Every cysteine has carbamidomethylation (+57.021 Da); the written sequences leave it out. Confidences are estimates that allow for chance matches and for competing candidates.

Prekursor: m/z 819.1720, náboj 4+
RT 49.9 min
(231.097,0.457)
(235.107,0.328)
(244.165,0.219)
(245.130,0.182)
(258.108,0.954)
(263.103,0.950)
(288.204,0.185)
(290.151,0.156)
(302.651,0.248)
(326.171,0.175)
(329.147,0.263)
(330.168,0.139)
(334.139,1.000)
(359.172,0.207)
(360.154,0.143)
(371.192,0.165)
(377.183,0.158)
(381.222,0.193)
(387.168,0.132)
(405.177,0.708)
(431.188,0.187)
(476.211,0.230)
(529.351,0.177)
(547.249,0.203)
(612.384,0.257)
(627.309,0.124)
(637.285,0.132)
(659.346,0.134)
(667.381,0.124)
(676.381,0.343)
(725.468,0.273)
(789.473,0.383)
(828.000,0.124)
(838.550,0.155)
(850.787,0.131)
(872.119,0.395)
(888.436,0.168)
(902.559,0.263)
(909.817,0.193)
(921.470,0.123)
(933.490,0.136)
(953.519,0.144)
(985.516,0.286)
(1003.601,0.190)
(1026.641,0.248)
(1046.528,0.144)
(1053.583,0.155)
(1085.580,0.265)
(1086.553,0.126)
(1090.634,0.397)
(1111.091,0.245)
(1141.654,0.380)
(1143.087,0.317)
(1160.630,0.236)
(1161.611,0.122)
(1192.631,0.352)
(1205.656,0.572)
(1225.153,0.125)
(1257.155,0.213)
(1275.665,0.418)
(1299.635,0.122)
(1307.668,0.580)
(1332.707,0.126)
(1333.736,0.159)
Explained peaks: 288.204: y2; 529.351: y4; 676.381: y5; 789.473: y6; 902.559: y7; 1003.601: y8; 1090.634: y9; 1205.656: y10; 1333.736: y11; 667.381: y11(2+); 921.470: y15(2+); 985.516: y16(2+); 1085.580: y18(2+); 1143.087: y19(2+); 1192.631: y20(2+); 1257.155: y21(2+); 1307.668: y22(2+); 872.119: y22(3+); 909.817: y23(3+); 933.490: y24(3+); 290.151: b3; 405.177: b4; 476.211: b5; 547.249: b6; 1299.635: b24(2+); 612.384: y5-64; 659.346: y5-17; 725.468: y6-64; 838.550: y7-64; 1141.654: y10-64; 953.519: y16-64(2+); 1053.583: y18-64(2+); 1111.091: y19-64(2+); 1160.630: y20-64(2+); 1225.153: y21-64(2+); 1275.665: y22-64(2+); 387.168: b4-18; 377.183: a4; 231.097: internal TE; 235.107: internal FD-28; 258.108: internal DAA; 263.103: internal FD; 330.168: internal TEV; 334.139: internal AFD; 371.192: internal DAAI
Best candidate: AAFDAAITEVDSIKDETYKDSTLIM[Oxidation]QLLR [99%]
Chemical formula: C143H233N35O50S; Matched intensity: 81%; Bond coverage: 20 of 28; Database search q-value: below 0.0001; Measured neutral mass: 3272.659 Da

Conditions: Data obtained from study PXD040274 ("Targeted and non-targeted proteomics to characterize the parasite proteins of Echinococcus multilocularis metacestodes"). Species: Echinococcus multilocularis. Conditions of this sample: material: metacestode vesicle tissue; method: nanoLC C18, Q Exactive, data-dependent label-free. Proteolysis was carried out with trypsin. Ions fragmented via HCD.